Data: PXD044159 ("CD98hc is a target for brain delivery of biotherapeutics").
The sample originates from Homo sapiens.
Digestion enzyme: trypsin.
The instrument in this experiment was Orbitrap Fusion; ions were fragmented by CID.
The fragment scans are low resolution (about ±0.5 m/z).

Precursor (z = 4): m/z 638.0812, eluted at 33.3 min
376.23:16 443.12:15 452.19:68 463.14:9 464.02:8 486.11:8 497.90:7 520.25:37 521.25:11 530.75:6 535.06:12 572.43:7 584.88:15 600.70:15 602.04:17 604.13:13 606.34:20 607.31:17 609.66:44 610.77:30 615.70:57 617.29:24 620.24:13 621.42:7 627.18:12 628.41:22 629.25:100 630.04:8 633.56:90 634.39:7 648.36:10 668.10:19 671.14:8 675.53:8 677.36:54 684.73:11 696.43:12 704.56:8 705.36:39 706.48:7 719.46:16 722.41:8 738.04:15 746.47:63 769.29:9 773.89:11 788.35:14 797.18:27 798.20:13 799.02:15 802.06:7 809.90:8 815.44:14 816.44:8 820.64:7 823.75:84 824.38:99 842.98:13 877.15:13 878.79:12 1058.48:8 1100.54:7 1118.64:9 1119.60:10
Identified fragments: 376.23 [y1 +K(tmt)], 463.14 [y2 +S], 520.25 [y3 +G], 648.36 [y4 +Q], 705.36 [y5 +G], 452.19 [y7++ +PT], 746.47 [y12++], 877.15 [y14++ +C(cam)T], 535.06 [b3 +(tmt)-SMS], 1058.48 [b7], 629.25 [b9++ +PT], 824.38 [b12++ +RPH], 615.70 [b14+++ +PT], 677.36 [b16+++ +GQ], 606.34 [a4], 797.18 [y13++ or b5], 633.56 [prec-H2O++++], 521.25 [y3 iso1], 706.48 [y5 iso1]
Possible sequences: {"(tmt)-SMSVYC(cam)TPTRPHPTGQGSK(tmt)": "confident"}
Monoisotopic mass: 2548.2932 Da
Precursor mass error: +1.0 ppm
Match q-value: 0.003
Measured neutral mass: 2548.296 Da